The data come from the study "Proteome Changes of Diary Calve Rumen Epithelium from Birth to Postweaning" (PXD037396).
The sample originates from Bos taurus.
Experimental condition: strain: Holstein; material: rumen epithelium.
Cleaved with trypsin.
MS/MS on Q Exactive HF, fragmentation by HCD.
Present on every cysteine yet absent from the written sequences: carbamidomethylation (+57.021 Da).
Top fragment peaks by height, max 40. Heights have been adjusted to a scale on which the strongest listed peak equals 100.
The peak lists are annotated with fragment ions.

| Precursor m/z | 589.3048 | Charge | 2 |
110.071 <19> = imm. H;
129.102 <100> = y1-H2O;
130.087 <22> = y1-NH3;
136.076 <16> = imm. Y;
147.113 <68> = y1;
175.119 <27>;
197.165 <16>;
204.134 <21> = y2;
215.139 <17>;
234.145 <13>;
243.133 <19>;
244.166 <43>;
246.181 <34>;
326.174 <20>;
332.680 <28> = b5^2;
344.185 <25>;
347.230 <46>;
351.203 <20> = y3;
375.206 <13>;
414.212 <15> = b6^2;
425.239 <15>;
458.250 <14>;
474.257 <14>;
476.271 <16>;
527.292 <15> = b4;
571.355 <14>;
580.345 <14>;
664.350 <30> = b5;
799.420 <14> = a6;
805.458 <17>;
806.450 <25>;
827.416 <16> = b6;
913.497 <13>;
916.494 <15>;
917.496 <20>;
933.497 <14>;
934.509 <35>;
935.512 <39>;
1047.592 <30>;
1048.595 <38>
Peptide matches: {"RIEQHYFGK": "probable, 90%"}
Chemical formula: C54H80N16O14
Precursor error: -7.6 ppm
Bond coverage: 5 of 8
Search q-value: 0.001
Order not fixed by the main ion series: R1-Q4